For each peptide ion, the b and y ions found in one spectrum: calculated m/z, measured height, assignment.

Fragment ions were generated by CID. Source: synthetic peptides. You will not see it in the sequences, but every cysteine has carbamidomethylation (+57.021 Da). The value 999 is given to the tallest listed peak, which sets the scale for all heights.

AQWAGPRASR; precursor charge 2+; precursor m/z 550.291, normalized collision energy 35
450.744   999 [y_8++]
925.464   705 [b_9]
200.103   568 [b_2]
386.182   411 [b_3]
643.363   294 [y_6]
900.480   294 [y_8]
457.219   274 [b_4]
333.188   255 [y_3]
514.773   255 [y_9++]
175.119   235 [y_1]
767.395   235 [b_7]
714.401   196 [y_7]
357.704   176 [y_7++]
322.185   157 [y_6++]
838.432   157 [b_8]
514.241   137 [b_5]
262.151   118 [y_2]
586.342   118 [y_5]
293.675   98 [y_5++]
419.720   39 [b_8++]
384.201   20 [b_7++]
463.236   20 [b_9++]

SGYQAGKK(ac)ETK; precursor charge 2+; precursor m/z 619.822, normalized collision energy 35
803.462   999 [y_7]
732.425   939 [y_6]
547.309   929 [y_4]
991.484   749 [b_9]
248.160   360 [y_2]
1092.532   230 [b_10]
931.521   210 [y_8]
576.306   190 [y_10++]
507.220   180 [b_5]
308.124   170 [b_3]
436.183   150 [b_4]
675.404   150 [y_5]
862.442   130 [b_8]
466.264   120 [y_8++]
377.203   70 [y_3]
692.336   70 [b_7]
496.246   40 [b_9++]
564.241   40 [b_6]
431.725   30 [b_8++]
402.235   20 [y_7++]
1094.584   20 [y_9]
338.205   10 [y_5++]

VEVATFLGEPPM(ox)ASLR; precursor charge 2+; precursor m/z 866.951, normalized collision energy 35
787.413   999 [y_7]
946.488   430 [b_9]
973.477   390 [y_9]
760.424   150 [b_7]
1086.561   150 [y_10]
916.456   110 [y_8]
817.445   80 [b_8]
647.340   60 [b_6]
1233.630   40 [y_11]
1334.677   40 [y_12]
617.318   30 [y_11++]
703.361   30 [y_13++]
375.235   20 [y_3]
446.272   20 [y_4]
487.242   20 [y_9++]
690.360   20 [y_6]
752.895   20 [y_14++]
1043.541   20 [b_10]
1287.629   20 [b_12]
1358.666   20 [b_13]
1558.782   20 [b_15]
543.784   10 [y_10++]
667.842   10 [y_12++]

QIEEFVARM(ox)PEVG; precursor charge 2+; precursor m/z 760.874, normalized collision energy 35
723.358   999 [b_12++]
1120.546   430 [b_9]
673.824   410 [b_11++]
973.510   330 [b_8]
401.203   250 [y_4]
704.340   250 [y_6]
775.377   170 [y_7]
548.238   150 [y_5]
817.409   100 [b_7]
874.445   100 [y_8]
1279.599   60 [y_11]
1021.514   50 [y_9]
647.304   40 [b_5]
746.372   40 [b_6]
1150.556   30 [y_10]
500.235   20 [b_4]
560.776   20 [b_9++]
609.303   20 [b_10++]
640.303   20 [y_11++]
696.845   20 [y_12++]
371.193   10 [b_3]
487.259   10 [b_8++]
1346.641   10 [b_11]

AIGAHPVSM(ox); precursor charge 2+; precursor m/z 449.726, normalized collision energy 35
714.324   999 [y_7]
185.128   210 [b_2]
253.085   140 [y_2]
646.367   130 [b_7]
733.399   80 [b_8]
166.053   50 [y_1]
414.208   50 [y_8++]
586.265   30 [y_5]
242.150   20 [b_3]
357.666   20 [y_7++]
657.302   20 [y_6]
313.187   10 [b_4]